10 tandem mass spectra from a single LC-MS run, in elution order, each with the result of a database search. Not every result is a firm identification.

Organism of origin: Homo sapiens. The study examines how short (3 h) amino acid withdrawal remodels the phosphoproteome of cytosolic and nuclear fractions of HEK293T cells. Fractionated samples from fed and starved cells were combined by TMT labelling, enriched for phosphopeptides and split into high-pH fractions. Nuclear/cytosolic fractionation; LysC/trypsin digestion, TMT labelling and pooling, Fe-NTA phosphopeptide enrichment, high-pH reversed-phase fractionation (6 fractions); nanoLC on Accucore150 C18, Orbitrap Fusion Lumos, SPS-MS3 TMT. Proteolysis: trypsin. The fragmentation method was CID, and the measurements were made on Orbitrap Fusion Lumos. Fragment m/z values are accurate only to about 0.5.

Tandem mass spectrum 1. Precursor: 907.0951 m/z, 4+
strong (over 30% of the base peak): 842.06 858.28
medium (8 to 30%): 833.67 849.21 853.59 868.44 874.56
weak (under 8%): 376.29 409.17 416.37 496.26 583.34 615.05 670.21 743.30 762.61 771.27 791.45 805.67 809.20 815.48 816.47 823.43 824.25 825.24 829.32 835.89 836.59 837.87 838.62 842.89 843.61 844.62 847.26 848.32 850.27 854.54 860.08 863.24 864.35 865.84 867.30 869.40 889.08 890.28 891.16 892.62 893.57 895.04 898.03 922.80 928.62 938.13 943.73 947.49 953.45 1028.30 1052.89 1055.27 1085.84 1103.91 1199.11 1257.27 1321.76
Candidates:
1. (+229.16)-ELVGDTGS(+79.97)QEGDHEPS(+79.97)GS(+79.97)ETEEDTSSSPHR (prob. 15%)
2. (+229.16)-ELVGDTGS(+79.97)QEGDHEPSGS(+79.97)ET(+79.97)EEDTSSSPHR (prob. 15%)
3. (+229.16)-ELVGDT(+79.97)GS(+79.97)QEGDHEPSGS(+79.97)ETEEDTSSSPHR (prob. 10%)
4. (+229.16)-ELVGDTGSQEGDHEPS(+79.97)GS(+79.97)ET(+79.97)EEDTSSSPHR (prob. 5%)
5. none of these (prob. 55%)
Matched peaks, assuming the first: y3 409.17; y4 496.26; y5 583.34; y22^3 853.59; b5 743.30; y8-H2O 868.44; y15-H2O^2 874.56; b14-H3PO4^2 833.67; b22-H3PO4^2 1321.76

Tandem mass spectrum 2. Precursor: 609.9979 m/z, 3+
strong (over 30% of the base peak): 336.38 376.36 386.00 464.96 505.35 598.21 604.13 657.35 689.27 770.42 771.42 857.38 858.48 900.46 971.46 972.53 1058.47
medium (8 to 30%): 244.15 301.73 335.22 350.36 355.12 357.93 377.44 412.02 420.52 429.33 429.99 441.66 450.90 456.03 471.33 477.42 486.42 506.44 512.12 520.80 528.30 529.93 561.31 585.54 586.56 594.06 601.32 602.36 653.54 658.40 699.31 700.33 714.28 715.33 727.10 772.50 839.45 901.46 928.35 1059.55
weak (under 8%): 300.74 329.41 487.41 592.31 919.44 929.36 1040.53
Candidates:
1. (+229.16)-LGAGEGGEASVS(-18.01)PEK(+229.16) (prob. 50%)
2. (+229.16)-LGAGEGGEAS(-18.01)VSPEK(+229.16) (prob. 35%)
3. none of these (prob. 15%)
Matched peaks, assuming the first: y1 376.36; y2 505.35; y3 602.36; y3^2 301.73; y4^2 336.38; y5 770.42; y6 857.38; y6^2 429.33; y7^2 464.96; y10^2 586.56; b3 471.33; b4 528.30; b5 657.35; b5^2 329.41; b6 714.28; b8 900.46; b8^2 450.90; b9 971.46; b9^2 486.42; b10 1058.47; b10^2 529.93; b14^2 727.10; y6-H2O 839.45; b8-H2O^2 441.66; b9-H2O^2 477.42; b7^2 or y5^2 386.00; precursor-H2O^3 604.13; y1 M+1 377.44; y2 M+1 506.44; b5 M+1 658.40; b6 M+1 715.33; y6 M+1 858.48; b8 M+1 901.46; b9 M+1 972.53; b10 M+1 1059.55

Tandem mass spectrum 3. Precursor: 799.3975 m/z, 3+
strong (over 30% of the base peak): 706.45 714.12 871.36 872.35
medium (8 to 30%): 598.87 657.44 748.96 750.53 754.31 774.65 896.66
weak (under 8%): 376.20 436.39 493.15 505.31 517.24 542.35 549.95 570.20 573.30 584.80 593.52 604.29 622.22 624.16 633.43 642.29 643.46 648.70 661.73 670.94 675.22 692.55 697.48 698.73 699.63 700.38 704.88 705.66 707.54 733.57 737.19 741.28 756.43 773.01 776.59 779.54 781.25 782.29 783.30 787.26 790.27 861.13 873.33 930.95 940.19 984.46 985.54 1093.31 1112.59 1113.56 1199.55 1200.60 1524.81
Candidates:
1. (+229.16)-SS(+79.97)RGQEEISGALPVASPASSR as its M+1 isotope (prob. 60%)
2. (+229.16)-S(+79.97)SRGQEEISGALPVASPASSR as its M+1 isotope (prob. 40%)
Matched peaks, assuming the first: y5 517.24; y6 604.29; y7 675.22; y9 871.36; y10 984.46; y12 1112.59; y13 1199.55; b8^2 598.87; b9^2 642.29; b10^2 670.94; b11^2 706.45; b15^2 896.66; b8-H3PO4^2 549.95; b12-H3PO4^2 714.12; b12-NH3^2 or b12-H2O^2 754.31; y9 M+1 872.35; y12 M+1 1113.56; y13 M+1 1200.60

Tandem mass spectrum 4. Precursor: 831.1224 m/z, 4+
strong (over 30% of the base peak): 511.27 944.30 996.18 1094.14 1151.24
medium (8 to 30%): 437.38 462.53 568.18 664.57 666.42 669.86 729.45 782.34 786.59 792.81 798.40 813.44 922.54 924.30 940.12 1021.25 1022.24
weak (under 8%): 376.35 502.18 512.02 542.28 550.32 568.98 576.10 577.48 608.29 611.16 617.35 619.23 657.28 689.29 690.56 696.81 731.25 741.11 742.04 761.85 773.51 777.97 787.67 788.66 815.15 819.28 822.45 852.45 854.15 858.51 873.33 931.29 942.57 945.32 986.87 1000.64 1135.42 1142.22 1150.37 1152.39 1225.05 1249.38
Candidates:
1. (+229.16)-HGGS(+79.97)PQPLATT(+79.97)PLSQEPVNPPSEAS(+79.97)PTR (prob. 40%)
2. (+229.16)-HGGS(+79.97)PQPLAT(+79.97)TPLSQEPVNPPSEAS(+79.97)PTR (prob. 30%)
3. none of these (prob. 30%)
Matched peaks, assuming the first: y5 611.16; y8 924.30; y9 1021.25; y9^2 511.27; y10 1135.42; y10^2 568.18; y12^2 666.42; y22^2 1225.05; b6 873.33; b6^2 437.38; b16^2 996.18; b18^2 1094.14; b19^2 1151.24; y7-H3PO4 729.45; y12-H3PO4^2 617.35; b4-H3PO4 550.32; b11-H3PO4^2 669.86; b15-H2O^2 922.54; y9-H3PO4^2 or y8^2 462.53; y9 M+1 1022.24

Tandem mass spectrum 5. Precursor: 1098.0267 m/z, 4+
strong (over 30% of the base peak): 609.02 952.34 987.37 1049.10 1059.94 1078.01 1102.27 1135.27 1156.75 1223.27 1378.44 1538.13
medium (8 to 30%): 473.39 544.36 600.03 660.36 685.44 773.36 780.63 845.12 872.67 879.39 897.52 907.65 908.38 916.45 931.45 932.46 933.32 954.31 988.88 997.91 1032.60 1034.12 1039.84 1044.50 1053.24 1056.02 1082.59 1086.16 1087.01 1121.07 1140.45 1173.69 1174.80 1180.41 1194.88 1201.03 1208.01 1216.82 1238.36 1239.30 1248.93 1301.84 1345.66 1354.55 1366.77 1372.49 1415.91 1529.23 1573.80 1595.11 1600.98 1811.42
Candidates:
1. (+229.16)-TSELIVDGQEEK(+229.16)DTDVEEGS(+79.97)EVEDERPAWNSK(+229.16) as its M+1 isotope (prob. 95%)
Bond coverage: 14 of 31; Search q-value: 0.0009
Matched peaks: y6 931.45; y7^2 544.36; y8 1216.82; y8^2 609.02; y11^2 780.63; y12^2 845.12; y16^2 1086.16; y17^2 1135.27; b4 660.36; b5 773.36; b6 872.67; b7 987.37; b8 1044.50; b13^2 952.34; b15^2 1059.94; b23^2 1529.23; b22-H3PO4^2 1415.91; b24-H3PO4^2 1538.13; b20-H3PO4^2 or b10 1301.84; y6 M+1 932.46

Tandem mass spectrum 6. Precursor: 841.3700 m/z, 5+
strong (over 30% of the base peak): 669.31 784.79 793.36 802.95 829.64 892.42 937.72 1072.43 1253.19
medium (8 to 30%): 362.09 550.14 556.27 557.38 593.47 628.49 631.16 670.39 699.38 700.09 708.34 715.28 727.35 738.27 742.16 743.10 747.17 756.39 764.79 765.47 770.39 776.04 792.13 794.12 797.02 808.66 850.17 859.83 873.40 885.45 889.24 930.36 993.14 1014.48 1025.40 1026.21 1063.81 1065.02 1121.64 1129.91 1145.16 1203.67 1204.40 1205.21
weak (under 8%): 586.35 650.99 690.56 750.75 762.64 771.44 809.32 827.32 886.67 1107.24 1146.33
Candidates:
1. (+229.16)-AGPTLTDENGDDLGLPPS(+79.97)PGDTSYYQDQ(+0.98)VDDFHEAR (prob. 30%)
2. (+229.16)-AGPTLTDENGDDLGLPPS(+79.97)PGDTSYYQ(+0.98)DQVDDFHEAR (prob. 30%)
3. (+229.16)-AGPTLTDENGDDLGLPPS(+79.97)PGDTSYYQDQVDDFHEAR as its M+1 isotope (prob. 25%)
4. none of these (prob. 15%)
Matched peaks, assuming the first: y7 889.24; y12^2 762.64; y18^2 1072.43; y21^2 1253.19; y23^3 892.42; y24^3 930.36; b4 556.27; b5 669.31; b6 770.39; b7 885.45; b8 1014.48; b11^2 650.99; b14^2 793.36; y6-H2O 756.39; y20^2 or y21-H3PO4^2 1204.40; b5 M+1 670.39; b6 M+1 771.44

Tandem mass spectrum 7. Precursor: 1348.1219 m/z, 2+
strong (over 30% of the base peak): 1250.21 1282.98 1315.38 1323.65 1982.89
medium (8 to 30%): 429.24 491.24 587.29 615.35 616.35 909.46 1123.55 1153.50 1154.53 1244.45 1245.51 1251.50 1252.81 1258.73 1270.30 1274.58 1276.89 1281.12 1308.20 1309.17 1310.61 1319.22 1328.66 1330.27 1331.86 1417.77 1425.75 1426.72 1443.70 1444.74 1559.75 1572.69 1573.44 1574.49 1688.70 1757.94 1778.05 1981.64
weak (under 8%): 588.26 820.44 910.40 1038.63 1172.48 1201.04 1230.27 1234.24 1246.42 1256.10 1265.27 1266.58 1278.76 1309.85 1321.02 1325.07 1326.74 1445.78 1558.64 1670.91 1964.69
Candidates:
1. (+229.16)-AQWPQS(+79.97)EDEGPLN(+0.98)LTLDSDGGR (prob. 60%)
2. (+229.16)-AQWPQS(+79.97)EDEGPLNLTLDSDGGR as its M+1 isotope (prob. 30%)
Matched peaks, assuming the first: y5 491.24; y8 820.44; y12 1258.73; y13 1315.38; y14 1444.74; y15 1559.75; y16 1688.70; b2 429.24; b3 615.35; b8 1251.50; y14-H2O 1426.72; y16-H2O 1670.91; y17-H3PO4 1757.94; y19-H3PO4 1982.89; b6-H3PO4 909.46; b7-H3PO4 1038.63; b8-H3PO4 1153.50; b14-H3PO4 1778.05; a3 587.29; b3 M+1 616.35; b6-H3PO4 M+1 910.40; y14 M+1 1445.78

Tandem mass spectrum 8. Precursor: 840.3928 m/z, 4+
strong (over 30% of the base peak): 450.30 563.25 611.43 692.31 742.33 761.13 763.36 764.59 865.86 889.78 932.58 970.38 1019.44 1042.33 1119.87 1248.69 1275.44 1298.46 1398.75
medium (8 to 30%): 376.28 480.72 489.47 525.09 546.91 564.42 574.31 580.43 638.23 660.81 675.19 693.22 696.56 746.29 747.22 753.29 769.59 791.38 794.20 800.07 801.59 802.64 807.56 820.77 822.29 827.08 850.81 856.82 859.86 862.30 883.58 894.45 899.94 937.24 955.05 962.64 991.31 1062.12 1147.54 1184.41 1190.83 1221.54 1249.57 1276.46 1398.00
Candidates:
1. (+229.16)-SLS(+79.97)SS(+79.97)PQAQPPRPAELSDEEVAELFQR as its M+1 isotope (prob. 40%)
2. (+229.16)-SLSS(+79.97)S(+79.97)PQAQPPRPAELSDEEVAELFQR as its M+1 isotope (prob. 35%)
3. (+229.16)-S(+79.97)LSSS(+79.97)PQAQPPRPAELSDEEVAELFQR as its M+1 isotope (prob. 15%)
Matched peaks, assuming the first: y3 450.30; y4 563.25; y5 692.31; y6 763.36; y8 991.31; y18^2 1042.33; b8 1147.54; b9 1275.44; b17^2 1062.12; b18^2 1119.87; b20^2 1248.69; b21^2 1298.46; b23^2 1398.00; y6-NH3 746.29; b5-H3PO4 753.29; y7 or b13^2 862.30; y4 M+1 564.42; y5 M+1 693.22; b9 M+1 1276.46

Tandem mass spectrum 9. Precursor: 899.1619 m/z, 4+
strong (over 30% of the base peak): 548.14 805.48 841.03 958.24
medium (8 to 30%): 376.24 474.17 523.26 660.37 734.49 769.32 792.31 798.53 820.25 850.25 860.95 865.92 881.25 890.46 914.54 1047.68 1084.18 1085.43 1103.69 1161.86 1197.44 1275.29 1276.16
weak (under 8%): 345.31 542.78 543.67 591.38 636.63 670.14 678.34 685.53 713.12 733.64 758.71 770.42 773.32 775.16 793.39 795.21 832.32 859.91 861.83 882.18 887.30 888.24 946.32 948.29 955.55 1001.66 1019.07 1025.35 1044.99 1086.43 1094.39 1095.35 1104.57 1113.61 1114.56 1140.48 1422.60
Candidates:
1. (+229.16)-RSDS(+79.97)PEIPFQ(+0.98)AAAGPSDGLDASS(+79.97)PGNSFVGLR as its M+1 isotope (prob. 50%)
2. (+229.16)-RSDS(+79.97)PEIPFQAAAGPSDGLDASS(+79.97)PGNSFVGLR as its M+2 isotope (prob. 30%)
3. (+229.16)-RS(+79.97)DSPEIPFQAAAGPSDGLDASS(+79.97)PGNSFVGLR as its M+2 isotope (prob. 5%)
4. none of these (prob. 15%)
Matched peaks, assuming the first: y3 345.31; y5 591.38; y6 678.34; y7 792.31; y9 946.32; y9^2 474.17; y10 1113.61; b7 1094.39; b7^2 548.14; b10^2 734.49; b12^2 805.48; b13^2 841.03; b18^2 1047.68; b20^2 1161.86; b21^2 1197.44; y6-H2O 660.37; b10-H3PO4^2 685.53; b14-H3PO4^2 820.25; b23-H3PO4^2 1275.29; y7 M+1 793.39; y10 M+1 1114.56

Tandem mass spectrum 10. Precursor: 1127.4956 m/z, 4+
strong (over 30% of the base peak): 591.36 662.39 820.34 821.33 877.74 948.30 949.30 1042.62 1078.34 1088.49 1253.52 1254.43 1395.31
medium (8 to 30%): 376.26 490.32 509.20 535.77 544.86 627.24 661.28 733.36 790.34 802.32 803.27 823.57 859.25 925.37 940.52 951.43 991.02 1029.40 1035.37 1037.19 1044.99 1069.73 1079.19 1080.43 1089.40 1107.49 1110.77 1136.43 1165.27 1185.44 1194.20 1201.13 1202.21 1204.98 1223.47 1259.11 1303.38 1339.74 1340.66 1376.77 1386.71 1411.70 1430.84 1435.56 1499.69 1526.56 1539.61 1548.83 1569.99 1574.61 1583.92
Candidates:
1. (+229.16)-SQSEESASAFSADDLM(+15.99)SIDLAEQMANDS(+79.97)DDSISAATNK(+229.16) as its M+1 isotope (prob. 45%)
2. (+229.16)-SQSEESASAFSADDLM(+15.99)SIDLAEQMANDSDDS(+79.97)ISAATNK(+229.16) as its M+1 isotope (prob. 35%)
3. (+229.16)-SQSEESASAFSADDLM(+15.99)SIDLAEQMAN(+0.98)DS(+79.97)DDSISAATNK(+229.16) (prob. 5%)
4. (+229.16)-SQSEESASAFSADDLM(+15.99)S(+79.97)IDLAEQMANDSDDSISAATNK(+229.16) as its M+1 isotope (prob. 5%)
Matched peaks, assuming the first: y1 376.26; y2 490.32; y3 591.36; y4 662.39; y5 733.36; y6 820.34; y22^2 1303.38; y23^2 1376.77; y27^2 1583.92; b4 661.28; b5 790.34; b7 948.30; b8 1035.37; b10 1253.52; b11 1340.66; b12 1411.70; b13 1526.56; b21^2 1201.13; b24^2 1395.31; b25^2 1430.84; y19-H2O^2 1136.43; y27-H2O^2 1574.61; b9-H2O 1088.49; b6-H2O or y14^2 859.25; y6 M+1 821.33; b10 M+1 1254.43